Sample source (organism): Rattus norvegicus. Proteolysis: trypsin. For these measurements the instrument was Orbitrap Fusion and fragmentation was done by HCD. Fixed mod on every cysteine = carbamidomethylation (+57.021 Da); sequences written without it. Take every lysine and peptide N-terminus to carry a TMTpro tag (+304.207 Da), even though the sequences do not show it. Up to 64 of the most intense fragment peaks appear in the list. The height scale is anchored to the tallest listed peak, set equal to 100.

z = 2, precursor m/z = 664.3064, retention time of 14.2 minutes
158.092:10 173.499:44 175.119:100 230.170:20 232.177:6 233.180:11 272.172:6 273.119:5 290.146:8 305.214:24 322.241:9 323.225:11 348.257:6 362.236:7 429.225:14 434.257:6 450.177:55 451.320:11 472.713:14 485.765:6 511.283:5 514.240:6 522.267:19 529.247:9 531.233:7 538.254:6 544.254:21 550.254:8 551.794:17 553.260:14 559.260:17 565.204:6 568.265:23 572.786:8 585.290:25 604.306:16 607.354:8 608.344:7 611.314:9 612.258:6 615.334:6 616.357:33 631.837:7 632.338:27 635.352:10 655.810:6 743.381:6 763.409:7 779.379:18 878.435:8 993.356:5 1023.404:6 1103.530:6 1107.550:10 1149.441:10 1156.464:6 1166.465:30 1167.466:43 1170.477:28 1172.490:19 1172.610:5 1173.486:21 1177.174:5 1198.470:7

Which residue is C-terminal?
R (arginine).

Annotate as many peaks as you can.
175.119 y1 +R; 290.146 y2 +D; 450.177 y3 +C; 565.204 y4 +D; 362.236 b1 +G; 522.267 b2 +C; 635.352 b3 +I; 763.409 b4 +Q; 878.435 b5 +D; 158.092 y1-NH3; 273.119 y2-NH3; 607.354 a3; 305.214 whole tag

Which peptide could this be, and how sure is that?
GCIQDCDR, 99%

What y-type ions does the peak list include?
y1, y2, y3 and y4.

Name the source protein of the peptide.
Sperm-associated antigen 1 (Spag1, Q5U2X2), residues 489 to 496.

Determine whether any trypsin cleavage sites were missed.
No missed sites.

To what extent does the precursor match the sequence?
The error is +0.1 ppm, given a calculated m/z of 664.3063.